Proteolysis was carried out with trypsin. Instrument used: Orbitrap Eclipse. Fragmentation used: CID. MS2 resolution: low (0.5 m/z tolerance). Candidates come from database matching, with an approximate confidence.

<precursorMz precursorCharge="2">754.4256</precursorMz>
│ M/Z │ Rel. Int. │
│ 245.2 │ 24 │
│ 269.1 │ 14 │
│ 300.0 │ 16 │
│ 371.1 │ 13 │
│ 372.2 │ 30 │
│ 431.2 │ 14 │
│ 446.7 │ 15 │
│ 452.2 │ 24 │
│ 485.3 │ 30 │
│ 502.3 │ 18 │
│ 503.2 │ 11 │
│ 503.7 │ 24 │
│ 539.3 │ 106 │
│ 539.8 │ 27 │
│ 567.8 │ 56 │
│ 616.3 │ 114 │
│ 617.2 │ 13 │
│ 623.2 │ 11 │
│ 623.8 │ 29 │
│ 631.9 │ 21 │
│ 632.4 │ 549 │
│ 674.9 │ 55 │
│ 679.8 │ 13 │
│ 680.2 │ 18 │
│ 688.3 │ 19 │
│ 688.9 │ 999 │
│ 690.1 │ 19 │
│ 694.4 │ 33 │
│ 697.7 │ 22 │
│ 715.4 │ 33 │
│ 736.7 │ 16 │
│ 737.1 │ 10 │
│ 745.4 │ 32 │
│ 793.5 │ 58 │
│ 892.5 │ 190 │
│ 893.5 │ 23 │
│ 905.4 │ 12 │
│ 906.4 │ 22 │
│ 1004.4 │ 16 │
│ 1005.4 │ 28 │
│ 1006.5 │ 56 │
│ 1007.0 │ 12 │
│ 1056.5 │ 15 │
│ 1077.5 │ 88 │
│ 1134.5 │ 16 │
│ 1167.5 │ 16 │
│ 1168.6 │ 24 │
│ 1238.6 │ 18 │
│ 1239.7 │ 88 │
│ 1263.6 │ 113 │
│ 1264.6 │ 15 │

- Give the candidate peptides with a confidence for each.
  [TMTpro]-FGGQVVNAGEIL
ID confidence: 0.99

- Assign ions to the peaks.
  892.5 → b6
616.3 → y6
1263.6 → b10
1077.5 → b8
793.5 → b5
1006.5 → b7
694.4 → b4
715.4 → y7
745.4 → precursor-18^2
485.3 → y5-17
245.2 → y2
452.2 → b1
893.5 → b6+i
1134.5 → b9
1264.6 → b10+i
431.2 → y4
617.2 → y6+i

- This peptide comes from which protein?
  Large ribosomal subunit protein bL27 (rpmA, A0A291Q7G5), residues 26 to 37.

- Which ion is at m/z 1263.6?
  mz=1263.6; ion=b10; description=the first 10 residues (FGGQVVNAGE), charge 1+

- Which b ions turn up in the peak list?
  b1, b4, b5, b6, b7, b8, b9 and b10.

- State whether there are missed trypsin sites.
  Missed sites: 0.